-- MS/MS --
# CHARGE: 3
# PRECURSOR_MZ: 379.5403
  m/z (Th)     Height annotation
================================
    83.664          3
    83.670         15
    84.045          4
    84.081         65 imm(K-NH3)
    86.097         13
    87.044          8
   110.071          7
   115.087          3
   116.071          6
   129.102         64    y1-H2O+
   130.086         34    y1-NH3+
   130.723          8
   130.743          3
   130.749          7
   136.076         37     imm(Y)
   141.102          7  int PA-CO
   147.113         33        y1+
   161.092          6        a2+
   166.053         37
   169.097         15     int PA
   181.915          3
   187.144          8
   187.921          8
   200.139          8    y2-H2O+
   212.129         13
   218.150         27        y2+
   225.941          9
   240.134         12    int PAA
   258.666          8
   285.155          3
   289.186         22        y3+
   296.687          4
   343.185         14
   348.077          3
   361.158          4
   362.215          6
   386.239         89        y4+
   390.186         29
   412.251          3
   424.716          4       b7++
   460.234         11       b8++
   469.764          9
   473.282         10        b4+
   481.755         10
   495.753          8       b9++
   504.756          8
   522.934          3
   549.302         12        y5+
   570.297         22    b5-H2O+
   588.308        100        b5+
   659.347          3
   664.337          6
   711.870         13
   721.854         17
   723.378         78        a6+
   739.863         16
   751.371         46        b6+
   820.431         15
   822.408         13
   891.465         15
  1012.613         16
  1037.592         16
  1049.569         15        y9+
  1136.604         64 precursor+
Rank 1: STRKDYPAAK
Probability: 0.99
Mass error: +0.4 ppm; Intensity explained: 67%; Cleavages seen: 7 of 9; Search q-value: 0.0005; Precursor neutral mass: 1135.599 Da

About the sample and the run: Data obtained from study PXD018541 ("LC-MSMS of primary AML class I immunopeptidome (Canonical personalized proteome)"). The biological material was derived from Homo sapiens. Sample conditions: material: leukemic blasts; clinical group: acute myeloid leukemia; extract: MHC class I peptides. Digestion enzyme: none used. Data were collected on Q Exactive HF.